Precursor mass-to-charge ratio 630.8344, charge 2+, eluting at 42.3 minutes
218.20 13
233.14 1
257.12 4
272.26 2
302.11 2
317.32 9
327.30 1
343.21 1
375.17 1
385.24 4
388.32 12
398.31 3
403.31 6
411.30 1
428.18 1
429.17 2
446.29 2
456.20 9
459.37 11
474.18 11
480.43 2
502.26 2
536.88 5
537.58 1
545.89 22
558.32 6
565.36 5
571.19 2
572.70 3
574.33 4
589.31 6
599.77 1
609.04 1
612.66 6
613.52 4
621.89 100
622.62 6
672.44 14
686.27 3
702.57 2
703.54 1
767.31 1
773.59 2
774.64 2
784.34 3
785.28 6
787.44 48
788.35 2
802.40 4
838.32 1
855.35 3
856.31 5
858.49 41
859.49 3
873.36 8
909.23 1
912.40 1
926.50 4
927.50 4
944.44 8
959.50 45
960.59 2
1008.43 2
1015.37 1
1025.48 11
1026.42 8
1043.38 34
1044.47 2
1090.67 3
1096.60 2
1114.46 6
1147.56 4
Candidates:
1. LGMTADNVAAVAK: firm, 99%
Modified residues: none
Calculated monoisotopic mass: 1259.6544 Da
Order taken from the database: none
Fragment annotation:
218.20  y2
302.11  b3
317.32  y3
385.24  b4-H2O
388.32  y4
403.31  b4
446.29  a5
456.20  b5-H2O
459.37  y5
474.18  b5
480.43  y10++
545.89  y11++
558.32  y6
571.19  b6-H2O
574.33  y12++
589.31  b6
621.89  parent-H2O++
672.44  y7
686.27  b7-NH3
784.34  b8-H2O
785.28  b8-NH3
787.44  y8
788.35  y8 isotope
802.40  b8
855.35  b9-H2O
856.31  b9-NH3
858.49  y9
859.49  y9 isotope
873.36  b9
926.50  b10-H2O
944.44  b10
959.50  y10
960.59  y10 isotope
1025.48  b11-H2O
1043.38  b11
1044.47  b11 isotope
1090.67  y11
1096.60  b12-H2O
1114.46  b12
1147.56  y12

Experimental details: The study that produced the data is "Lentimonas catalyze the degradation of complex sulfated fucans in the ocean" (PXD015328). Digestion: trypsin. MS instrument: LTQ Orbitrap | fragmentation: CID. Fragment m/z values are accurate only to about 0.5.